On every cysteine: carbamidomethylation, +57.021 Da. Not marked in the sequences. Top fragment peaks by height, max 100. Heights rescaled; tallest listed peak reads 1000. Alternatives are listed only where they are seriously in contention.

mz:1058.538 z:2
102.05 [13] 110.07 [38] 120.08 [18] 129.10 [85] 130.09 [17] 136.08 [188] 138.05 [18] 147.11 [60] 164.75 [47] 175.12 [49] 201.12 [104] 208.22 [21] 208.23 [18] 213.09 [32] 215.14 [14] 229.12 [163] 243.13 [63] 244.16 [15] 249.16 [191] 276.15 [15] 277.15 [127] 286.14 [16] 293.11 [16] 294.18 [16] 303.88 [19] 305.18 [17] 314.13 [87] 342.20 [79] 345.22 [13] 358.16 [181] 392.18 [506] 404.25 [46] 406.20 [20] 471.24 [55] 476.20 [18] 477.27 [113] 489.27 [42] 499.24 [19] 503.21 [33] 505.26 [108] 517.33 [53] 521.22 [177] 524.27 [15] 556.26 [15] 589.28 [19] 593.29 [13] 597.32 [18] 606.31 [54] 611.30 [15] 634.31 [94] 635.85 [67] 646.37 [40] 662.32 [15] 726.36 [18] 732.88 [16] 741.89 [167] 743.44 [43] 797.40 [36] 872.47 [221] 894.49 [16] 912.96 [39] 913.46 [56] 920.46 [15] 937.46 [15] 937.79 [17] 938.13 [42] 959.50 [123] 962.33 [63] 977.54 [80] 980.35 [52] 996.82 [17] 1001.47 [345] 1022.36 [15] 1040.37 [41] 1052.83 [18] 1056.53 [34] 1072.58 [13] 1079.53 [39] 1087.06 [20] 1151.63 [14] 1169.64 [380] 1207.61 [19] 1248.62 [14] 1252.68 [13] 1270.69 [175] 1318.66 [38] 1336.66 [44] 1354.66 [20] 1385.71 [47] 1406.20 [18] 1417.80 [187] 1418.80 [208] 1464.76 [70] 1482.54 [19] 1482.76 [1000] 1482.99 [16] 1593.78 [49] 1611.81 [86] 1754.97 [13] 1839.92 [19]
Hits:
1. YIDLEPDTPLSPEELKEK 99%
Calculated mass: 2115.0623 Da
Share of listed intensity explained: 69%
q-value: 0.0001
Protein: Pleckstrin homology domain-containing family A member 6 (PLEKHA6, Q9Y2H5)
Order not shown by the fragments: Y1-I2, P12-E13
Matched peaks: 147.11 y1, 276.15 y2, 404.25 y3, 517.33 y4, 646.37 y5, 872.47 y7, 959.50 y8, 1072.58 y9, 1169.64 y10, 1270.69 y11, 635.85 y11^2, 1385.71 y12, 1482.76 y13, 741.89 y13^2, 1611.81 y14, 1839.92 y16, 920.46 y16^2, 277.15 b2, 392.18 b3, 505.26 b4, 634.31 b5, 129.10 y1-H2O, 130.09 y1-NH3, 1151.63 y10-H2O, 1252.68 y11-H2O, 1464.76 y13-H2O, 732.88 y13-H2O^2, 1593.78 y14-H2O, 797.40 y14-H2O^2, 249.16 a2, 477.27 a4, 606.31 a5, 201.12 internal-LS, 213.09 internal-PD, 215.14 internal-LE-CO, 229.12 internal-ID, 243.13 internal-LE, 314.13 internal-PDT, 342.20 internal-IDL, 358.16 internal-DLE, 471.24 internal-IDLE, 524.27 internal-PDTPL, 597.32 internal-PEELK, 611.30 internal-PDTPLS, 726.36 internal-PEELKE, 102.05 immonium E, 136.08 immonium Y

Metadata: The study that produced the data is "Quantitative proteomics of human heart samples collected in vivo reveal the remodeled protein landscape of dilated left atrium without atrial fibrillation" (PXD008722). This sample is of Homo sapiens origin. The sample: material: right atrium biopsy; clinical group: mitral valve regurgitation; fraction: 12. Cleavage enzyme: trypsin. Fragmentation: HCD; instrument: Q Exactive.